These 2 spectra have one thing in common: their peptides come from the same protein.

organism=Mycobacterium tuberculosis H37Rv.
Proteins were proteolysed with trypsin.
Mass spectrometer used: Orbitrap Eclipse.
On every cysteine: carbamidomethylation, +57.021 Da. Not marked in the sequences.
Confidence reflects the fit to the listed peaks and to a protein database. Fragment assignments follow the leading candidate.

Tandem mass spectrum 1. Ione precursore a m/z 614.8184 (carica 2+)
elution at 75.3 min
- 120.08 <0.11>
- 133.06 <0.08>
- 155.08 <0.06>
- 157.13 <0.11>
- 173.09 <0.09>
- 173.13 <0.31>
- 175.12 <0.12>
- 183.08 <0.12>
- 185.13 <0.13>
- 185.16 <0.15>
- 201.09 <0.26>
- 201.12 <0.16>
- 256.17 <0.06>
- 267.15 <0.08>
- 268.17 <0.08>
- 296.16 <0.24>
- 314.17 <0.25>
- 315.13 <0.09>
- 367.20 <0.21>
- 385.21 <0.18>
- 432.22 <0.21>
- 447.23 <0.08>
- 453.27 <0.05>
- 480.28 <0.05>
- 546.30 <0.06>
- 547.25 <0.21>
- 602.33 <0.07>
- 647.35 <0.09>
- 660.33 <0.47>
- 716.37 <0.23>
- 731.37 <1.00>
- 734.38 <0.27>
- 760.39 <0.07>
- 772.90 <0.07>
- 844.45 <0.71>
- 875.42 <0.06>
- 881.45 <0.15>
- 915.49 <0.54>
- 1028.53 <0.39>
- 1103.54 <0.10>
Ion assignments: 120.08 [imm F]; 173.13 [a2]; 175.12 [y1]; 201.12 [b2]; 432.22 [y8-H2O^2+]; 447.23 [y4]; 546.30 [y5]; 647.35 [y6]; 716.37 [y7-H2O]; 734.38 [y7]; 881.45 [y8]; 1028.53 [y9]
Suggested sequence: TVFFSTVTGNR 0.99
Likely co-fragmented peptide: EALALALDQER (2+), giving 201.09 [b2]; 314.17 [b3]; 385.21 [b4]; 547.25 [y4]; 660.33 [y5]; 731.37 [y6]; 844.45 [y7]; 915.49 [y8]

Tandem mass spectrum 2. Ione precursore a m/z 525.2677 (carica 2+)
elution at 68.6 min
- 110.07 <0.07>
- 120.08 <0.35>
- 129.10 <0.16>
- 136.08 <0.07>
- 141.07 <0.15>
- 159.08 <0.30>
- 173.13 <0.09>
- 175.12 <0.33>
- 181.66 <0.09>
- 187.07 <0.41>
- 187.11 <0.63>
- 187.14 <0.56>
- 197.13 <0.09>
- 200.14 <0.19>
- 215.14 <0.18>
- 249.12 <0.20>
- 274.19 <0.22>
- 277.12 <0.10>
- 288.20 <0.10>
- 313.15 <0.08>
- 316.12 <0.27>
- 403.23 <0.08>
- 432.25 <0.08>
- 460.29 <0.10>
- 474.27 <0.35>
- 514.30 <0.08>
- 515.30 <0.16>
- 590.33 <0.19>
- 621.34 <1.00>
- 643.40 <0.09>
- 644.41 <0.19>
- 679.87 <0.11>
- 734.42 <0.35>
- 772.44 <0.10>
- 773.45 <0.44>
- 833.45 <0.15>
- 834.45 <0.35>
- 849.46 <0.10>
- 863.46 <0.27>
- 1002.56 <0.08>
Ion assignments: 120.08 [imm F]; 159.08 [a2]; 175.12 [y1]; 187.07 [b2]; 274.19 [y2]; 316.12 [b3]; 403.23 [y3]; 474.27 [y4]; 621.34 [y5]; 734.42 [y6]; 863.46 [y7]
Suggested sequence: GEEIFAEVR 0.99

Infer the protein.
Mycoketide-CoA synthase (pks12, I6XD69).